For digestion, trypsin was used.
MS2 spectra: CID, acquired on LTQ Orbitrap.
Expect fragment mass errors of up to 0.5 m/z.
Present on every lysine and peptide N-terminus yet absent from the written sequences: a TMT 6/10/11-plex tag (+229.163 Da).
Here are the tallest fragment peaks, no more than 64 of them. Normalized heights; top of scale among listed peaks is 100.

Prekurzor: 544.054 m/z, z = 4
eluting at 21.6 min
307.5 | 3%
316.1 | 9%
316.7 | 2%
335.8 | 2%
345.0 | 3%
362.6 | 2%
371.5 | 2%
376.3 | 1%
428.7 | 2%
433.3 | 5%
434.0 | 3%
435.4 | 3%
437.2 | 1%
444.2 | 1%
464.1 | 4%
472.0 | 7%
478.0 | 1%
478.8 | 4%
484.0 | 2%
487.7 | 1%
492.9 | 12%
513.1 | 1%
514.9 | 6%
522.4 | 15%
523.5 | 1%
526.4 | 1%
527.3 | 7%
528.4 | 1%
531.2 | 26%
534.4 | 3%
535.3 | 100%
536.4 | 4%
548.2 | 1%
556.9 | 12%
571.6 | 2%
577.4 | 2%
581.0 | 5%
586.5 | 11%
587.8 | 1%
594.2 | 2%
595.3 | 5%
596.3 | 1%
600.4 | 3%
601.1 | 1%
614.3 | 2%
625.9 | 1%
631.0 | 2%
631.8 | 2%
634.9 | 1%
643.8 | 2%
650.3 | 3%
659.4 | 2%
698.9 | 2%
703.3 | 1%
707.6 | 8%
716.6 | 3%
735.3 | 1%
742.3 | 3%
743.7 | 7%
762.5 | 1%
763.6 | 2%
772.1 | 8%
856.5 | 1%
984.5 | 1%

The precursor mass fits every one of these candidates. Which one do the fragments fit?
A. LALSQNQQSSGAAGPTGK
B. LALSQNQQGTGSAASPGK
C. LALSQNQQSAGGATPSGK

A
How many b and y ions does each candidate match? 17 for A, 12 for B and 12 for C.

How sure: very strong, 99%
Peaks accounted for:
m/z 316.1: y4^2+
m/z 345.0: y5^2+
m/z 433.3: y2
m/z 492.9: b7^2+
m/z 522.4: y10-H2O^2+
m/z 527.3: b3
m/z 528.4: b3 13C
m/z 531.2: y10^2+
m/z 534.4: y3
m/z 556.9: b8^2+
m/z 586.5: y11-H2O^2+ or a4
m/z 595.3: y11^2+
m/z 600.4: b9^2+
m/z 659.4: y12^2+
m/z 707.6: y13-H2O^2+ or b12^2+
m/z 716.6: y13^2+
m/z 743.7: b13^2+
m/z 772.1: b14^2+